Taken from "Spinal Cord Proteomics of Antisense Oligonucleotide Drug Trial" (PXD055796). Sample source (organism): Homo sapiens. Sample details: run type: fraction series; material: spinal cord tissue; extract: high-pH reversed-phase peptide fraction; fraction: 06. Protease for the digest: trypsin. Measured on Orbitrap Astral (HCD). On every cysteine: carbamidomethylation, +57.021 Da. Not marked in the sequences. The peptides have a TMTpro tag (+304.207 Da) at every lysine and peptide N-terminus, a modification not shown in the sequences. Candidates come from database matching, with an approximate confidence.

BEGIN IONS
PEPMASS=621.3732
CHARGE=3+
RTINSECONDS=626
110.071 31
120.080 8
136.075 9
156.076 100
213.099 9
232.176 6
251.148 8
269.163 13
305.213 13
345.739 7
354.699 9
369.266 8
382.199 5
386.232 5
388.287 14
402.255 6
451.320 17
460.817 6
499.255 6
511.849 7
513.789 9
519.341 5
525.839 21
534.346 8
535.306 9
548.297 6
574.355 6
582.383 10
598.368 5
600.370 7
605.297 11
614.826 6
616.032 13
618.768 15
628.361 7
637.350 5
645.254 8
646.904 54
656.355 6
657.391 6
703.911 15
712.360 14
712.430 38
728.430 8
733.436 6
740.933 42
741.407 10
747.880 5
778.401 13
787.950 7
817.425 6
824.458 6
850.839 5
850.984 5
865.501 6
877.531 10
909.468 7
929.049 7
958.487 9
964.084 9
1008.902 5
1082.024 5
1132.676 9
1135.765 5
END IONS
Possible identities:
1) KIAELEMGLLH (secure, 99%)
Chemical formula: C72[13C]14H146N16[15N]4O22S
Theoretical neutral mass: 1861.0992 Da
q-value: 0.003
Protein match: Cytoplasmic dynein 1 heavy chain 1 (DYNC1H1, Q14204)
Residues: 185-195
Precursor neutral mass: 1861.098 Da
Peptide ends: one end was not made by the enzyme
Stretches of unproven order: I2-E4
Interpreted peaks:
156.076: y1
269.163: y2
369.266: b1(2+)
525.839: b4(2+)
582.383: b5(2+)
646.904: b6(2+)
712.430: b7(2+)
740.933: b8(2+)
251.148: y2-H2O
703.911: b7-NH3(2+)
110.071: imm. H
305.213: tag ion